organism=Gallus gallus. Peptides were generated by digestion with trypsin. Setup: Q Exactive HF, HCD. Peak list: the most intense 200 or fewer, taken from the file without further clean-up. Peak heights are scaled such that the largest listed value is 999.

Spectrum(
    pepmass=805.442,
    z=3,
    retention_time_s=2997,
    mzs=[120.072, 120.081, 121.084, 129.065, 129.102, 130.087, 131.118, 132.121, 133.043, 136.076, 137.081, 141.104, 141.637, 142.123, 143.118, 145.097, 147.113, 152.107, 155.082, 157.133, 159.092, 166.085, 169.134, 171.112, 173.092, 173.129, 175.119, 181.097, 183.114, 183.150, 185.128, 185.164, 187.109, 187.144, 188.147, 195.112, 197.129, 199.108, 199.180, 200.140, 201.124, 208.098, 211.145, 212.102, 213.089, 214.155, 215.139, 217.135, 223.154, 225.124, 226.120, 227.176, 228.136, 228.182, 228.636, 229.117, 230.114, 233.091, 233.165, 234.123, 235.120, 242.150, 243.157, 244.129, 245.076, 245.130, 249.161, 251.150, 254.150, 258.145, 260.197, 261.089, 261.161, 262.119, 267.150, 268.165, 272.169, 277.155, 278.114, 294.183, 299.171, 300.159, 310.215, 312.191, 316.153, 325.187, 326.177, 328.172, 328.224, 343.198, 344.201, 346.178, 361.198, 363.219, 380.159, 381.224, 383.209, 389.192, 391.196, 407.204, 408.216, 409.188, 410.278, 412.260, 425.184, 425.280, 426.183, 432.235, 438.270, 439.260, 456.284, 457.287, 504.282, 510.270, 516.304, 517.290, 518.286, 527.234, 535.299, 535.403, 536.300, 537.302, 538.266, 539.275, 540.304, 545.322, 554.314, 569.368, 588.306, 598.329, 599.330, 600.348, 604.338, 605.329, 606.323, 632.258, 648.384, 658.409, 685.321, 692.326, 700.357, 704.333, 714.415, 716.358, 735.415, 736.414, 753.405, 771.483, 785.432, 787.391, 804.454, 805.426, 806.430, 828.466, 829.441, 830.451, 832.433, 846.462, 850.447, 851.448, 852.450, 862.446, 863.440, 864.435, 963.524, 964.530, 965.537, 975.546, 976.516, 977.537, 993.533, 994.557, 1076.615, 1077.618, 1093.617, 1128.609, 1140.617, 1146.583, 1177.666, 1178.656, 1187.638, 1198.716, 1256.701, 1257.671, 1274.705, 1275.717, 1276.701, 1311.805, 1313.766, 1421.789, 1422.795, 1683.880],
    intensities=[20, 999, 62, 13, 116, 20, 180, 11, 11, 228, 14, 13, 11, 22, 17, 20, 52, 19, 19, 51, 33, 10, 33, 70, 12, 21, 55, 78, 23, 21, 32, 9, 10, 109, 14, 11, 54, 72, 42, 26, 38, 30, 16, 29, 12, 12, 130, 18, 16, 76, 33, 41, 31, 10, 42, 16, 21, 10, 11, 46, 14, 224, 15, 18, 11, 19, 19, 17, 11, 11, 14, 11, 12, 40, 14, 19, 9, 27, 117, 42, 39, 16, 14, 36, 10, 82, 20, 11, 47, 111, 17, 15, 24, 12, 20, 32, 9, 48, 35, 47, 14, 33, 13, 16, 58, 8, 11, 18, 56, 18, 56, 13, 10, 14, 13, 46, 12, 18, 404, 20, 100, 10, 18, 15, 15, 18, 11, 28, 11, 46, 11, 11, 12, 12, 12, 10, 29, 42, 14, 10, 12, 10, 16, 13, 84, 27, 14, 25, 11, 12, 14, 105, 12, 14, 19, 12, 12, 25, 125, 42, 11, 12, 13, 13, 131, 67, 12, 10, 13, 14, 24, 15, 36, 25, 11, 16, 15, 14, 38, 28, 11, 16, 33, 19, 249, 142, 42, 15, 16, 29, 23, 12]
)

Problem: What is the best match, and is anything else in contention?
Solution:
* IQTLLYNFFPTILDSLPGPHK 99%

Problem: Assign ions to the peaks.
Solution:
y1+ +K 147.113
y3+ +PH 381.224
y5+ +PG 535.299
y6+ +L 648.384
y7+ +S 735.415
y8+ +D 850.447
y9+ +L 963.524
y10+ +I 1076.615
y11+ +T 1177.666
y12+ +P 1274.705
y13+ +F 1421.789
b2+ +IQ 242.150
b3+ +T 343.198
b4+ +L 456.284
b5+ +L 569.368
b7+ +YN 846.462
b8+ +F 993.533
b9+ +F 1140.617
y1-H2O+ 129.102
y1-NH3+ 130.087
y2-NH3+ 267.150
y8-H2O+ 832.433
y12-H2O+ 1256.701
y12-NH3+ 1257.671
b2-NH3+ 225.124
b3-H2O+ 325.187
b3-NH3+ 326.177
b4-H2O+ 438.270
b4-NH3+ 439.260
b6-H2O+ 714.415
b7-H2O+ 828.466
b7-NH3+ 829.441
b8-H2O+ 975.546
b8-NH3+ 976.516
a2+ 214.155
int. PG 155.082
int. PT-CO 171.112
int. SL-CO 173.129
int. PT-H2O 181.097
int. SL-H2O 183.114
int. LP-CO 183.150
int. TL-CO 187.144
int. TL-H2O 197.129
int. PT 199.108
int. LL-CO 199.180
int. SL 201.124
int. LP 211.145
int. QT-H2O 212.102
int. TL 215.139
int. FP-CO 217.135
int. LL 227.176
int. LD 229.117
int. QT 230.114
int. NF-CO 234.123
int. PH 235.120
int. FP 245.130
int. LY-CO 249.161
int. NF 262.119
int. LPG 268.165
int. LY 277.155
int. YN 278.114
int. PTI-H2O 294.183
int. TLL-H2O 310.215
int. PTI 312.191
int. LDS 316.153
int. TLL 328.224
int. FPT 346.178
int. PGPH 389.192
int. NFF 409.188
int. YNF 425.184
int. LLYN 504.282
int. LYNF 538.266
int. PTILD 540.304
imm. F 120.081
imm. Y 136.076
imm. F isotope 121.084
imm. Y isotope 137.081
int. TL-CO isotope 188.147
int. LL isotope 228.182
b3+ isotope 344.201
int. YNF isotope 426.183
b4+ isotope 457.287
y5+ isotope 536.300
y5+ 2nd isotope 537.302
y7+ isotope 736.414
b7-NH3+ isotope 830.451
y8+ isotope 851.448
y8+ 2nd isotope 852.450
y9+ isotope 964.530
y9+ 2nd isotope 965.537
y10+ isotope 1077.618
y12+ isotope 1275.717
y13+ isotope 1422.795
Another precursor seems to contribute: NLALGGGLLLLLAESR, 2+, precursor 805.49. Ions: y1+ 175.119, b2+ 228.136, b3+ 299.171, y3+ 391.196, y12+ 1198.716, y13+ 1311.805